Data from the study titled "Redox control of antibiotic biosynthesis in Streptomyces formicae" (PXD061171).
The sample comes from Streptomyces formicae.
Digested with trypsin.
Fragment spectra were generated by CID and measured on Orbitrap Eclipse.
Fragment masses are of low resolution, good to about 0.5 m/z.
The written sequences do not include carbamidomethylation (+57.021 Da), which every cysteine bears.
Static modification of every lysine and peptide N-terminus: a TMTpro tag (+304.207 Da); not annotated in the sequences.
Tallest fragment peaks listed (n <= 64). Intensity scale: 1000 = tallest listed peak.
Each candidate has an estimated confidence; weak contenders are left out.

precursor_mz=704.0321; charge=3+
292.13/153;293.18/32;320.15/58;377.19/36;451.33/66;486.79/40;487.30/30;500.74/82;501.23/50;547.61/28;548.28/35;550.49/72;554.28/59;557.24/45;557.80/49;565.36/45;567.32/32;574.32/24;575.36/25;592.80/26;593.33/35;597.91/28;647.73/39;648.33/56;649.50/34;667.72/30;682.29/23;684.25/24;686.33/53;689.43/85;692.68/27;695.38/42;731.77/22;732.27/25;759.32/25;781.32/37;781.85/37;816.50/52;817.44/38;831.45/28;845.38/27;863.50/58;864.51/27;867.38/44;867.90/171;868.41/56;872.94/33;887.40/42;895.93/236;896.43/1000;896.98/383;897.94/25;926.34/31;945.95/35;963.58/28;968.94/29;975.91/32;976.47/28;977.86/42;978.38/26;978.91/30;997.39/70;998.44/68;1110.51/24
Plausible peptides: {"VSGVTDHLAEDDAHALR": "90%"}
Modified residues: only the fixed ones
Molecular formula: C83[13C]7H145N25[15N]2O31
Mass error: -1.5 ppm
Share of listed intensity explained: 12%
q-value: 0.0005
Peak labels:
mz,ion
500.74,b7 2+
567.32,y5
863.50,b6
864.51,b6 13C
867.90,b14-H2O 2+ or b14-NH3 2+
926.34,y8
997.39,y9
1110.51,y10